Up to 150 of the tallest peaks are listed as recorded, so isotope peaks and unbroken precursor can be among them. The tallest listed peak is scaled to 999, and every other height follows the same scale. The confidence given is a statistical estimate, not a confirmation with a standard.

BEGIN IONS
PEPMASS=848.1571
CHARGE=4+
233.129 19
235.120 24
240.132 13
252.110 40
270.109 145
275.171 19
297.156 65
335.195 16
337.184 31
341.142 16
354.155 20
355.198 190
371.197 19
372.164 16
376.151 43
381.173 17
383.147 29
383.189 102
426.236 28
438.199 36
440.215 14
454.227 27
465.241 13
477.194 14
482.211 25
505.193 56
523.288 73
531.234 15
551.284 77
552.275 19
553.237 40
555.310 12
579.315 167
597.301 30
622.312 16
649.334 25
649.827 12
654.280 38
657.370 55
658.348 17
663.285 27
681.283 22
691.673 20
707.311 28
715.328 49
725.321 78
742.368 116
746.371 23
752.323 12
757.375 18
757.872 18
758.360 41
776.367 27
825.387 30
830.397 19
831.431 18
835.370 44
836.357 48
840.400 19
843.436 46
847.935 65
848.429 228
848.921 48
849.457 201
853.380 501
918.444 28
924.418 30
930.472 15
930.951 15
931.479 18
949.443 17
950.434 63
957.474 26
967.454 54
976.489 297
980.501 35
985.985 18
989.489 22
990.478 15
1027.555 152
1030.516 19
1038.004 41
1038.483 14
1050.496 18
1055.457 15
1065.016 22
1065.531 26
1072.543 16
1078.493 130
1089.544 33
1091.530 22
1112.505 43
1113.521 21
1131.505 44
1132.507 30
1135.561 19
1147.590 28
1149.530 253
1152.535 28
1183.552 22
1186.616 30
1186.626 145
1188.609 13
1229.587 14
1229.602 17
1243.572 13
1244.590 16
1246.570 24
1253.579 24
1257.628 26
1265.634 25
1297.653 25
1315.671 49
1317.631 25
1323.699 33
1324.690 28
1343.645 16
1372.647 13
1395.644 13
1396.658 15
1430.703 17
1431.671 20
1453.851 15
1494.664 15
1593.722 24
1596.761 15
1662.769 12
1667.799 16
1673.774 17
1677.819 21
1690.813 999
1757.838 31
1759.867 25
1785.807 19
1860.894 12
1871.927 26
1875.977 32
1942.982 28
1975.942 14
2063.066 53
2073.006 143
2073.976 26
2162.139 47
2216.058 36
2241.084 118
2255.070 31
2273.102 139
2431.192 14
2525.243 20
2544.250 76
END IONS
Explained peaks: 235.120 int. PH, 252.110 int. NH, 270.109 int. PDG, 297.156 int. AQP, 335.195 y3, 376.151 int. PYD, 438.199 int. PAPDG, 505.193 int. PYDE, 531.234 b10-17^2+, 551.284 int. PAPDGI, 553.237 b5, 579.315 y5, 649.334 y11-18^2+, 649.827 y11-17^2+, 654.280 b6, 691.673 y18^3+, 707.311 b7-18, 715.328 int. PYDEPL, 725.321 b7, 825.387 a8, 835.370 b8-18, 836.357 b8-17, 853.380 b8, 950.434 b9, 976.489 y8, 1050.496 a10, 1072.543 y9-17, 1078.493 b10, 1149.530 b11, 1186.626 y10, 1297.653 y11-18, 1315.671 y11, 1317.631 b13, 1396.658 b14-18, 1430.703 y12, 1673.774 y14-17, 1690.813 y14, 1975.942 y17, 2073.006 y18, 2241.084 y20
Peptide matches:
  TAENHTAQPQAPAPDGIPYDEPLPHYPFSTK	confident, 99%
PTMs: none | Formula: C153H221N39O49 | Calculated monoisotopic mass: 3388.6000 Da | Matched intensity: 52% | Backbone bonds with an ion: 16 of 30 | From protein: Mycocyclosin synthase (SRIMR7_00425, A0ABY3YTG3) | Protein positions: 2-32 | Measured neutral mass: 3388.599 Da | Residues the ladder does not order: T1-H5, P12-A13, D15-I17, P18-Y19, P22-L23, P24-Y26, P27-F28, S29-K31

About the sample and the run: Origin (species): Streptomyces rimosus subsp. rimosus. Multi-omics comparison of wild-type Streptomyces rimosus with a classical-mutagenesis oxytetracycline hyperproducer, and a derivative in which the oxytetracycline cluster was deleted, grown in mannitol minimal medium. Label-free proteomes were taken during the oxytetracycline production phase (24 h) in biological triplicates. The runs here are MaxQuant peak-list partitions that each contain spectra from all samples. Conditions of this sample: material: cells. Digestion was done with trypsin. For these measurements the instrument was Q Exactive HF. Fragments with a clear isotope pattern were recalculated as singly charged ions.